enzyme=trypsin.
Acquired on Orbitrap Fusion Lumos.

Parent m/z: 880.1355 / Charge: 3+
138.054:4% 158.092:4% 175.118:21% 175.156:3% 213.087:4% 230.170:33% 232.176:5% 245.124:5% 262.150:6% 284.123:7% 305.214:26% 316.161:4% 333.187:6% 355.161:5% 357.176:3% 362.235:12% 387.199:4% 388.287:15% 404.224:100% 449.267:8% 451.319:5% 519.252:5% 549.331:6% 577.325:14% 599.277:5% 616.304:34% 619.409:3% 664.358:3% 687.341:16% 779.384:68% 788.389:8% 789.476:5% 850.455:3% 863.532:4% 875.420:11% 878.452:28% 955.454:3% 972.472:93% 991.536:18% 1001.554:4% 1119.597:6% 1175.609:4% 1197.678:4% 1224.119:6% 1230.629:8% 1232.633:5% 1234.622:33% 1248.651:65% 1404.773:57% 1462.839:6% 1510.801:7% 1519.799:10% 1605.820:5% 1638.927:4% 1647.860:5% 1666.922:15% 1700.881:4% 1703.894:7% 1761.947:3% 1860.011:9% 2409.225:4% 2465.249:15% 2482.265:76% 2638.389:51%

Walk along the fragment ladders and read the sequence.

With a charge of 3+, the precursor at m/z 880.1355 amounts to 2637.385 Da as a neutral molecule.

y ions: C-terminus first, starting mass water plus a proton (19.018):
y1 175.118: +156.100 = R
y2 262.150: +87.032 = S
y3 333.187: +71.037 = A
y4 404.224: +71.037 = A
y5 519.252: +115.028 = D
y6 616.304: +97.052 = P
y7 687.341: +71.037 = A
y8 788.389: +101.048 = T
y9 875.420: +87.031 = S
y10 972.472: +97.052 = P
y11 1404.773: +432.301 = K(+304.21)
y12 1519.799: +115.026 = D
y13 1647.860: +128.061 = Q
y15 1860.011: +212.151 = possibly L/I + V
Subtracting the last y ion from MH+: 778.38 = a gap, left open

b series | from N-terminus | start H+ (1.007):
b1 362.235: +361.228 = G with the terminal +304.21
b2 449.267: +87.032 = S
b3 577.325: +128.058 = Q
b4 664.358: +87.033 = S
b5 779.384: +115.026 = D
b6 878.452: +99.068 = V
b7 991.536: +113.084 = L/I
b8 1119.597: +128.061 = Q
b9 1234.622: +115.025 = D
b10 1666.922: +432.300 = K(+304.21)

Record: peptide [TMTpro]-GSQSDVLQDK[TMTpro]PSTAPDAASR, matched; mass 2637.386 Da, calculated. The steps do not tell L from I, so the letters chosen there are not shown by the ladders.

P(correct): 0.99
Fragment annotation: y1 at 175.118; y2 at 262.150; y3 at 333.187; y4 at 404.224; y5 at 519.252; y6 at 616.304; y7 at 687.341; y8 at 788.389; y9 at 875.420; y10 at 972.472; y11 at 1404.773; y12 at 1519.799; y13 at 1647.860; y15 at 1860.011; b1 at 362.235; b2 at 449.267; b3 at 577.325; b4 at 664.358; b5 at 779.384; b6 at 878.452; b7 at 991.536; b8 at 1119.597; b9 at 1234.622; b10 at 1666.922; b19^2 at 1232.633; y1-NH3 at 158.092; y2-NH3 at 245.124; y3-NH3 at 316.161; y4-NH3 at 387.199; y6-NH3 at 599.277; y10-NH3 at 955.454; b19-NH3^2 at 1224.119; a3 at 549.331; a6 at 850.455; a10 at 1638.927; precursor at 2638.389; int PD at 213.087; int APD at 284.123; int APDA at 355.161; int LQD at 357.176; int LQDK[TMTpro] at 789.476; cleaved tag at 305.214